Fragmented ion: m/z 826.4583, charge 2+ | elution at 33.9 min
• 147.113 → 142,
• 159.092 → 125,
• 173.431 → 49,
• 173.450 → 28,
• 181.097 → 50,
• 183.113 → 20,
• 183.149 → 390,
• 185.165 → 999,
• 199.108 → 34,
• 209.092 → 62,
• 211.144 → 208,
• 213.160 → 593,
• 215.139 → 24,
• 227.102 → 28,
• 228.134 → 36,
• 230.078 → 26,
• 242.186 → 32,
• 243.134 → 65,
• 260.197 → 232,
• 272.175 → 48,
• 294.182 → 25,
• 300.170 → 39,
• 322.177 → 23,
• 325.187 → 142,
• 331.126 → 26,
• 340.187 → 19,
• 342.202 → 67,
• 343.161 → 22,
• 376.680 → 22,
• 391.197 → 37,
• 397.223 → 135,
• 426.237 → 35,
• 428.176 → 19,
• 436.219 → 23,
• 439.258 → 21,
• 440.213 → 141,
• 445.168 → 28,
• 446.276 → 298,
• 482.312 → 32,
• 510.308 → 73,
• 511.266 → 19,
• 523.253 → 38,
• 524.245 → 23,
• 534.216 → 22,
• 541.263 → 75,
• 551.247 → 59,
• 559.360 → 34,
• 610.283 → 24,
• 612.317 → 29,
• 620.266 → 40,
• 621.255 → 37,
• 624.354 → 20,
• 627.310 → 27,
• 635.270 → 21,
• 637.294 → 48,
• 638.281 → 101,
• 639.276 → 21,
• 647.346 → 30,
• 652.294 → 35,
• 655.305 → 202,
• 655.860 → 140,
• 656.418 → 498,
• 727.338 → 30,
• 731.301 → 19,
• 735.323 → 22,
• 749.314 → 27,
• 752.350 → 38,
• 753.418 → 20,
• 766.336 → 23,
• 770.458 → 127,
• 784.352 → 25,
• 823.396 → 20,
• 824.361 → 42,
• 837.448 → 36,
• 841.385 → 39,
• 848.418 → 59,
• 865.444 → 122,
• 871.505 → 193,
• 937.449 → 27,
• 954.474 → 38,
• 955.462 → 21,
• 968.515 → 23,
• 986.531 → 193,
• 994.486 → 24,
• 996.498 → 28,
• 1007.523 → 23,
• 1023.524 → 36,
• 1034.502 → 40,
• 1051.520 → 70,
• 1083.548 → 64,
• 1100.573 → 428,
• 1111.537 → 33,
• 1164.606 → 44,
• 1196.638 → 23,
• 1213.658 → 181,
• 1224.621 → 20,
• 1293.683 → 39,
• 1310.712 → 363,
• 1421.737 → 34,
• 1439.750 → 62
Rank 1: VIEPLNDTNPLWLK
Estimated confidence: almost certain
Modified residues: none; Calculated monoisotopic mass: 1650.8981 Da; Matched intensity: 80%; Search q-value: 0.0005; Neutral mass: 1650.902 Da
What each peak is: {"y1+": 147.113, "imm W": 159.092, "internal PL-CO": 183.149, "a2+": 185.165, "internal EP-CO": 199.108, "internal EP-H2O": 209.092, "internal PL": 211.144, "b2+": 213.160, "internal IE-CO": 215.139, "internal EP": 227.102, "internal LN": 228.134, "internal ND": 230.078, "y2-H2O+": 242.186, "internal IE": 243.134, "y2+": 260.197, "internal LW-CO": 272.175, "internal LW": 300.170, "internal IEP-H2O": 322.177, "internal PLN": 325.187, "internal NDT": 331.126, "internal IEP": 340.187, "b3+": 342.202, "internal LND": 343.161, "internal PLW": 397.223, "internal TNPL": 426.237, "internal DTNP": 428.176, "b4+": 439.258, "internal PLND": 440.213, "internal NDTN": 445.168, "y3+": 446.276, "internal PLWL": 510.308, "internal NPLW": 511.266, "internal PLNDT": 541.263, "y4+": 559.360, "y11-NH3++": 647.346, "internal PLNDTN": 655.305, "y11++": 655.860, "y5+": 656.418, "y6+": 770.458, "y7+": 871.505, "y8-H2O+": 968.515, "y8+": 986.531, "b9+": 996.498, "y9-NH3+": 1083.548, "y9+": 1100.573, "y10-NH3+": 1196.638, "y10+": 1213.658, "y11-NH3+": 1293.683, "y11+": 1310.712, "y12-H2O+": 1421.737, "y12+": 1439.750}

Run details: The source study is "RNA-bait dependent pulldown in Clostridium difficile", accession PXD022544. Sample from Clostridioides difficile 630. Bait RNAs coupled to adaptor-biotin streptavidin Dynabeads M-270; lysate applied, washed, eluted with LDS sample buffer; LC-MS/MS on Orbitrap Fusion. The sample: strain: 630; material: cell lysate; extract: RNA-bait pull-down eluate (streptavidin beads). The peptides come from proteins digested with trypsin. The peptide ions were fragmented by HCD; the mass spectrometer was Orbitrap Fusion.